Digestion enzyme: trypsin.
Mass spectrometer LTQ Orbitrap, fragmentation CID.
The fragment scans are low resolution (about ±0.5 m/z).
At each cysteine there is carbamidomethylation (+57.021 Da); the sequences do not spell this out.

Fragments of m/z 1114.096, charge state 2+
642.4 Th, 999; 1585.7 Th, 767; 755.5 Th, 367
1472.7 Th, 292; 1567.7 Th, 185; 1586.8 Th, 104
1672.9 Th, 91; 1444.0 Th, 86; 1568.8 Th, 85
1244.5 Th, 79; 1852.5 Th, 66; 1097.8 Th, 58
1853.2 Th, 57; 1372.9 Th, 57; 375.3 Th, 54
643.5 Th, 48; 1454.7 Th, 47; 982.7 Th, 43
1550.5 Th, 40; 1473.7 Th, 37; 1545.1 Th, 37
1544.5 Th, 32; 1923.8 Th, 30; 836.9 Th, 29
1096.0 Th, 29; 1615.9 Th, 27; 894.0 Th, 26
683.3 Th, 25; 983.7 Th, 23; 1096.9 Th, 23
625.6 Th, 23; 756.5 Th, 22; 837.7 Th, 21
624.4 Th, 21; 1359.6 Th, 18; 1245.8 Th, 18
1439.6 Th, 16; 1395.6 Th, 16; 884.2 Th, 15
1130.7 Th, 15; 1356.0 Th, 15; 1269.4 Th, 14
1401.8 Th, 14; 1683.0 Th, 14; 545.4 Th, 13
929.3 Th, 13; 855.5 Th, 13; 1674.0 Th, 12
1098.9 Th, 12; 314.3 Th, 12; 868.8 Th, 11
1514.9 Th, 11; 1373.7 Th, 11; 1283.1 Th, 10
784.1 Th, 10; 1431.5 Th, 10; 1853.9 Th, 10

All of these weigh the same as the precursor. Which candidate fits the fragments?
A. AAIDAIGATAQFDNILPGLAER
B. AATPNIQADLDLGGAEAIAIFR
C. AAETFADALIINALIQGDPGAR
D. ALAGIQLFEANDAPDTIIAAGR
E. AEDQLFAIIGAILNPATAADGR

Choose A, AAIDAIGATAQFDNILPGLAER. The matched b and y ions number 26 for A, 0 for B, 0 for C, 4 for D and 2 for E.

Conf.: confident, 99%
Identified fragments:
y3	375.3
y5	545.4
y6-H2O	624.4
y6-NH3	625.6
y6	642.4
y6 isotope	643.5
b8	683.3
y7	755.5
y16++	836.9
y9	982.7
y10	1097.8
y10 isotope	1098.9
b12	1130.7
y11	1244.5
y12	1372.9
y12 isotope	1373.7
y13	1444.0
b15-H2O	1454.7
b15	1472.7
b15 isotope	1473.7
b16-H2O	1567.7
b16	1585.7
b16 isotope	1586.8
y15	1615.9
y16	1672.9
y16 isotope	1674.0
b17	1683.0
b19	1853.2